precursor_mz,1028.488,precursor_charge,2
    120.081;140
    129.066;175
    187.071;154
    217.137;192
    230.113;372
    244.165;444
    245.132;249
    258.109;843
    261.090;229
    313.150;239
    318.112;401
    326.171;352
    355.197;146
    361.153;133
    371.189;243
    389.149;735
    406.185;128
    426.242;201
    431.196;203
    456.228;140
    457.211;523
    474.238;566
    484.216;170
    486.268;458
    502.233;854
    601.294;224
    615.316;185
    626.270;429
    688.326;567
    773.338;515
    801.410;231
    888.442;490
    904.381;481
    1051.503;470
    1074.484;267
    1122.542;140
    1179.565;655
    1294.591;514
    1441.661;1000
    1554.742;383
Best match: AGEMLIFDGAYSLSDNQPK - 0.99
Bonds covered: 15 of 18
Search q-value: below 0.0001
Protein match: Amidophosphoribosyltransferase (purF, A0AAI8MPA0)
Location: 222-240
Taxon: Helicobacter cinaedi
Residues the ladder does not order: A1-G2, N16-Q17, P18-K19
Identified fragments: immonium F = 120.08, b2 = 129.07, int GE = 187.07, int ML-CO = 217.14, a3 = 230.11, y2 = 244.17, int ML = 245.13, b3 = 258.11, int EM = 261.09, int GEM = 318.11, y3-NH3 = 355.20, a4 = 361.15, b4 = 389.15, int GEML = 431.20, a5 = 474.24, y4 = 486.27, b5 = 502.23, y5 = 601.29, b6 = 615.32, y6 = 688.33, y7 = 801.41, y8 = 888.44, y9 = 1051.50, y10 = 1122.54, y11 = 1179.57, y12 = 1294.59, y13 = 1441.66, y14 = 1554.74

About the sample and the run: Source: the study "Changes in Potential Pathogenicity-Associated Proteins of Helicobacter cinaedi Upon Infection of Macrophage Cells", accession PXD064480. This sample is of Helicobacter cinaedi CCUG 18818 = ATCC BAA-847 origin. Conditions of this sample: strain: ATCC BAA-847. Cleaved with trypsin. The mass spectrometer was Q Exactive HF.